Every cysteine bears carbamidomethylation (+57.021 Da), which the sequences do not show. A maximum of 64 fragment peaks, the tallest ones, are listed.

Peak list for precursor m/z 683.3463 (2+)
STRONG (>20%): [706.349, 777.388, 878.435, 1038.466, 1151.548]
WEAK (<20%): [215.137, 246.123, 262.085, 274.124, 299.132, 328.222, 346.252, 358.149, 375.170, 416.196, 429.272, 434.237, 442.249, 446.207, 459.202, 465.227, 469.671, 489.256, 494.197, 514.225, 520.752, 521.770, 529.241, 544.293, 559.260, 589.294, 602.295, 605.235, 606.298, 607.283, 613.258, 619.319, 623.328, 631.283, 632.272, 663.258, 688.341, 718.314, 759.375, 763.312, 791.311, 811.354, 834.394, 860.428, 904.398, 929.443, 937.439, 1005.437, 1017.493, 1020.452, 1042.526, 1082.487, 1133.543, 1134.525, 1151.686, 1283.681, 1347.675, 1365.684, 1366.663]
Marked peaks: 434.237 y3; 619.319 y5; 706.349 y6; 777.388 y7; 878.435 y8; 1038.466 y9; 1151.548 y10; 215.137 b2; 328.222 b3; 589.294 b5; 602.295 y5-NH3; 688.341 y6-H2O; 759.375 y7-H2O; 860.428 y8-H2O; 1020.452 y9-H2O; 1133.543 y10-H2O; 1134.525 y10-NH3; 1365.684 p; 262.085 int. CT; 375.170 int. ICT; 446.207 int. ICTA
Top hit: TIICTASGQWTK [0.99]
Modified residues: only the fixed ones; Chemical formula: C59H96N16O19S; Calculated monoisotopic mass: 1364.6758 Da; Precursor mass error: +1.6 ppm; Share of listed intensity explained: 78%; Backbone bonds with an ion: 7 of 11; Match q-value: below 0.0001; Residues whose order the peaks leave open: T1-I2, G8-Q9, W10-K12

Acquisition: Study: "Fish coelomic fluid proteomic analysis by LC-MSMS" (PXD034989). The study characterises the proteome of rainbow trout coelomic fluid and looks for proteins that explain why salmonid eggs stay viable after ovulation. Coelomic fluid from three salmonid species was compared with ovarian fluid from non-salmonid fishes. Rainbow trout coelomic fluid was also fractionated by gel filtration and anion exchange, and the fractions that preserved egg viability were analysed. Digestion: trypsin. Instrument: timsTOF Pro.